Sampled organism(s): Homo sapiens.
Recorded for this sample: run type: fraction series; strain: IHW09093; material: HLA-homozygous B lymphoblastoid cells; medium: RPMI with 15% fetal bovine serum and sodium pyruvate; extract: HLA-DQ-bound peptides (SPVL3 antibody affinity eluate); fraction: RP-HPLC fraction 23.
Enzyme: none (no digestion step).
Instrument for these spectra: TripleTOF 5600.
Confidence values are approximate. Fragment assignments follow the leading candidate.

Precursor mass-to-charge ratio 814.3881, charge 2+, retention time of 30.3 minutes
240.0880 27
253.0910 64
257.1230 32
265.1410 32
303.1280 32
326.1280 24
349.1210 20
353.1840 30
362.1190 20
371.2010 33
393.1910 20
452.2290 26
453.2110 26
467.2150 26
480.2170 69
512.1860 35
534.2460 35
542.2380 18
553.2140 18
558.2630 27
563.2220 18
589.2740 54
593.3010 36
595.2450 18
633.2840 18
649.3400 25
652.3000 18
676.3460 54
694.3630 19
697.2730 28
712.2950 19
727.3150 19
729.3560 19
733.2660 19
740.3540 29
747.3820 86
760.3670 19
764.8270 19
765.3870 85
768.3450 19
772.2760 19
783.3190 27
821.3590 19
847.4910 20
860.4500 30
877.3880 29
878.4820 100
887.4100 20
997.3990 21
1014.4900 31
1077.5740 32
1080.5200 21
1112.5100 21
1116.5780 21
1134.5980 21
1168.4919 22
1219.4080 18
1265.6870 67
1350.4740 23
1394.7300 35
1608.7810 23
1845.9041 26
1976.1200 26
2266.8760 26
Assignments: b2 +DH = 253.0910; b5 +GGI = 480.2170; b6 +I = 593.3010; b7 +T = 694.3630; b8 +A = 765.3870; b9 +I = 878.4820; b11 +AQ = 1077.5740; b12 +G = 1134.5980; b4-H2O = 349.1210; b7-H2O = 676.3460; b8-H2O = 747.3820; b9-H2O = 860.4500; b12-H2O = 1116.5780; a5 = 452.2290; int AQG = 257.1230
Interpretation: DHGGIITAIAQGMETN
How sure: firm, 99%
Also possible: none found
Modified residues: none
Elemental formula: C67H110N20O25S
Calculated mass: 1626.7672 Da
Cleavages seen: 8 of 15
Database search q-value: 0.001
From protein: Sortilin-related receptor (SORL1, Q92673)
Organism: Homo sapiens
Observed mass: 1626.762 Da